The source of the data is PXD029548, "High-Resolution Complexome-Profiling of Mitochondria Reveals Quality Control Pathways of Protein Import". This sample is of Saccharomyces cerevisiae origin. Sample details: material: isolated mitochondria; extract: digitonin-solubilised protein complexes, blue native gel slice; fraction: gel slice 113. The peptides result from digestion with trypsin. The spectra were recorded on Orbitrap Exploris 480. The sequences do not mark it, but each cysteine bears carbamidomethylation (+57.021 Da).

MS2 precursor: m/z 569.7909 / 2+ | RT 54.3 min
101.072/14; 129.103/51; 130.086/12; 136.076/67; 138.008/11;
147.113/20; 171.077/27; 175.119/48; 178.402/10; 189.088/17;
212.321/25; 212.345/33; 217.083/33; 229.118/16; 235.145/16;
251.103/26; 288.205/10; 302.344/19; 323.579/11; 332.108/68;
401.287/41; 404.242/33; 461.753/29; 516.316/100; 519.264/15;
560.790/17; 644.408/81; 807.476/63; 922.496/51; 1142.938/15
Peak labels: 516.32 [y4+]; 644.41 [y5+]; 332.11 [b3+]; 136.08 [immonium Y]; 807.48 [y6+]; 922.50 [y7+]; 175.12 [y1+]; 401.29 [y3+]; 404.24 [y6++]; 217.08 [b2+]; 461.75 [y7++]; 189.09 [a2+]; 560.79 [precursor-H2O++]; 229.12 [internal-DI]; 519.26 [y8++]; 288.21 [y2+]
Possible sequences:
1. TDDYKDIIR, 0.99
Modifications: none | Molecular formula: C49H79N13O18 | Mass error: +0.6 ppm | Matched intensity: 71% | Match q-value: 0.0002